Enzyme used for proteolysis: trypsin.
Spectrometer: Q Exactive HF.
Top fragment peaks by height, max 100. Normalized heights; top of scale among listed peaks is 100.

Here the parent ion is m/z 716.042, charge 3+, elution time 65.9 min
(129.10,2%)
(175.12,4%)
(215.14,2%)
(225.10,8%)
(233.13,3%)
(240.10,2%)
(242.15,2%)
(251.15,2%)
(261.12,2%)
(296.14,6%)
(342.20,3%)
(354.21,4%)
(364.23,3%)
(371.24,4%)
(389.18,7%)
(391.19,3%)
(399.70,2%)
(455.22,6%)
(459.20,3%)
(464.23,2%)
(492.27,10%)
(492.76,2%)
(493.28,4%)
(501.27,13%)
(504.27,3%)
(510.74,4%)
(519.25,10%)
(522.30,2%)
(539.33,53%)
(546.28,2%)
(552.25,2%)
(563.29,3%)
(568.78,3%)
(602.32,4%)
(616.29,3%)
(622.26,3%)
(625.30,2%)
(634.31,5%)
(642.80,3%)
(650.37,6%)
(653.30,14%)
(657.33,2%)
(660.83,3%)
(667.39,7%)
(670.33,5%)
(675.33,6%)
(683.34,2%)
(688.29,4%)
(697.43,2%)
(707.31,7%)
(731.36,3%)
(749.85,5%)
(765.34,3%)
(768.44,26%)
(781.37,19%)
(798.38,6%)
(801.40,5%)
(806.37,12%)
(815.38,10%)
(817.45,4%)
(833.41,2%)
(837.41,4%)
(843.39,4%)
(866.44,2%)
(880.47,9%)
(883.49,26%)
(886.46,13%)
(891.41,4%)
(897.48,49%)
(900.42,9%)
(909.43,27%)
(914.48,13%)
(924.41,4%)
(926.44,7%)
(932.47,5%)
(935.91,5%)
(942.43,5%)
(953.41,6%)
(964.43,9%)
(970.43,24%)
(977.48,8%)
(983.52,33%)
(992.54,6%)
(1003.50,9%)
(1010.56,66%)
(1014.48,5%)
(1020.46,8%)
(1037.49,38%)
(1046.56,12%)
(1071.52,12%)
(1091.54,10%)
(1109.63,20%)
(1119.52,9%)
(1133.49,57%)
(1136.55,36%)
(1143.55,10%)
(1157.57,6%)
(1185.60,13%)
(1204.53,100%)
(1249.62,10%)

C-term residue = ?
Arginine, i.e. R.

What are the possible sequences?
* IHLEC(cam)QQQVIETQPAPVR	almost certain

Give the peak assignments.
y9 1010.56
y5 539.33
y8 897.48
b8 1037.49
b9 1136.55
b7 909.43
y7 768.44
y10 1109.63
b6 781.37
b5 653.30
b8(2+) 519.25
b9-NH3 1119.52
b8-NH3 1020.46
y6 667.39
b7(2+) 455.22
y6-NH3 650.37
b7-H2O 891.41
y3-NH3 354.21
y3 371.24
y1 175.12
b8-NH3(2+) 510.74
b6(2+) 391.19
b9(2+) 568.78
b3 364.23
b12-H2O(2+) 731.36
internal-VIE 342.20
b2 251.15
y5-NH3 522.30

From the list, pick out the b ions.
b2, b3, b5, b6, b7, b8 and b9.

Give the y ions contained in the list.
y1, y3, y5, y6, y7, y8, y9 and y10.

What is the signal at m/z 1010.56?
It is y9 at m/z 1010.56: the last 9 residues (IETQPAPVR), charge 1+.

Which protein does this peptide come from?
Multi-pass transmembrane protein (BN1205_109125, A0A125YH19, Toxoplasma gondii), residues 180 to 197.